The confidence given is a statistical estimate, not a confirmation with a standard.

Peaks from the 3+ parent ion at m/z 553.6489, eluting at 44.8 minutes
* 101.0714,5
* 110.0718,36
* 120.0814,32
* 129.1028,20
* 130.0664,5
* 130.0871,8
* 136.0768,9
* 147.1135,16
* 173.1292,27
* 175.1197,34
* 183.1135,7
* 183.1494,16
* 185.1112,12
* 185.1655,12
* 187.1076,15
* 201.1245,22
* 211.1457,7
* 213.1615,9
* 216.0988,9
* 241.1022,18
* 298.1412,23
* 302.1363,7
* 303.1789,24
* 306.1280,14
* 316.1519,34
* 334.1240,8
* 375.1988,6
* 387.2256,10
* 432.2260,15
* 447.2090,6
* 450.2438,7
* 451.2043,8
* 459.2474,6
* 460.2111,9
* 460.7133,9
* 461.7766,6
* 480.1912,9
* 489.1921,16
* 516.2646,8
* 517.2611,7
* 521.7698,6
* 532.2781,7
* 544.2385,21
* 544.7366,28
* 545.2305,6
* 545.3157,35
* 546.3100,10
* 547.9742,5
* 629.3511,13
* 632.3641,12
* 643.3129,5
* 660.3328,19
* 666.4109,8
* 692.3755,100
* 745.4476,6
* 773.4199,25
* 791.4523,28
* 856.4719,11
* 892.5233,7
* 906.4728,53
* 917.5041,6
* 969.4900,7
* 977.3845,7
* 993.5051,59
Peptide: RFPDLINHLQIHR
P(correct): 90%
Next best: none
Modified residues: none; Chemical formula: C75H119N25O18; Calculated monoisotopic mass: 1657.9165 Da; Explained intensity: 15%; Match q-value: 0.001; Precursor neutral mass: 1657.925 Da; Order not fixed by the main ion series: R1-D4, L9-H12
Peak assignments: 110.0718 imm. H; 175.1197 y1; 120.0814 imm. F; 629.3511 b5; 856.4719 b7; 666.4109 y5; 516.2646 b4; 917.5041 y7; 101.0714 imm. Q; 547.9742 precursor-NH3^3
Likely also present: LSDVFLEQR/2 at m/z 553.80, with 201.1245 b2; 303.1789 y2; 316.1519 b3; 432.2260 y3; 692.3755 y5; 791.4523 y6; 906.4728 y7; 993.5051 y8

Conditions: The analysed material came from Saccharomyces cerevisiae. Conditions of this sample: material: mitochondria; genotype: wild type; method: Orbitrap Exploris 480, DDA positive mode. The proteins underwent trypsin digestion. How were the ions fragmented? By HCD.